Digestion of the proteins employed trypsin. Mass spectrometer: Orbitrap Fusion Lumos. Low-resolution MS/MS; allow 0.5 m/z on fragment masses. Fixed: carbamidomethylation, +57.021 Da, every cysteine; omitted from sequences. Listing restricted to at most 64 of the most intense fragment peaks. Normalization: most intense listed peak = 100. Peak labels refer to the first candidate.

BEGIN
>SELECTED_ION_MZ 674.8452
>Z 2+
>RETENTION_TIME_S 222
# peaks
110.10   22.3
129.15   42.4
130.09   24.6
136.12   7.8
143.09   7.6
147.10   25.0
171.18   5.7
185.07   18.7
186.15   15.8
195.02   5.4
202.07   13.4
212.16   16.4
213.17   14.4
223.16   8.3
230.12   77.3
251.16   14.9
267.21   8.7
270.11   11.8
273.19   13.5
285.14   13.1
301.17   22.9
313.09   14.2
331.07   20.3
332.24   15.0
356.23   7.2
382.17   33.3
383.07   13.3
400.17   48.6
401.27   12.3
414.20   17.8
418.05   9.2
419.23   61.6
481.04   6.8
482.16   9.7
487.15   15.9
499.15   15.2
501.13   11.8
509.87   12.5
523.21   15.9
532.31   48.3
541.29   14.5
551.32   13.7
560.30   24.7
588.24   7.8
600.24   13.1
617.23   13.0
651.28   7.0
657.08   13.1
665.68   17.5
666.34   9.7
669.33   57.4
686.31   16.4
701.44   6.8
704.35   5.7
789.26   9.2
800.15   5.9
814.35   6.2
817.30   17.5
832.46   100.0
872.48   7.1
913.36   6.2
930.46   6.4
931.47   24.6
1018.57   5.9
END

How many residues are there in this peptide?
Peptide length = 12 residues.

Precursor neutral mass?
Take the m/z, subtract 1.00728, multiply what remains by 2, and you get 1347.676 Da.

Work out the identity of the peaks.
y1 +K (147.10), y3 +GK (332.24), y4 +S (419.23), y5 +I (532.31), y6 +H (669.33), y7 +Y (832.46), y8 +V (931.47), y9 +S (1018.57), y9^2 (509.87), y10^2 +T (560.30), y11^2 +N (617.23), b2 +DN (230.12), b3 +T (331.07), b4 +S (418.05), b7 +VYH (817.30), b8 +I (930.46), y1-H2O (129.15), y6-H2O (651.28), y7-H2O (814.35), b3-H2O (313.09), b5-H2O (499.15), b7-NH3 (800.15), b8-NH3 (913.36), a2 (202.07), b4-H2O or b7-H2O^2 (400.17), prec-H2O^2 (665.68), imm H (110.10), imm Y (136.12)

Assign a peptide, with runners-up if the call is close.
{"DNTSVYHISGKK": "confident"}

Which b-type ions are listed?
b2, b3, b4, b7 and b8.

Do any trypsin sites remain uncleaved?
The chain stayed uncut after K11, which makes 1.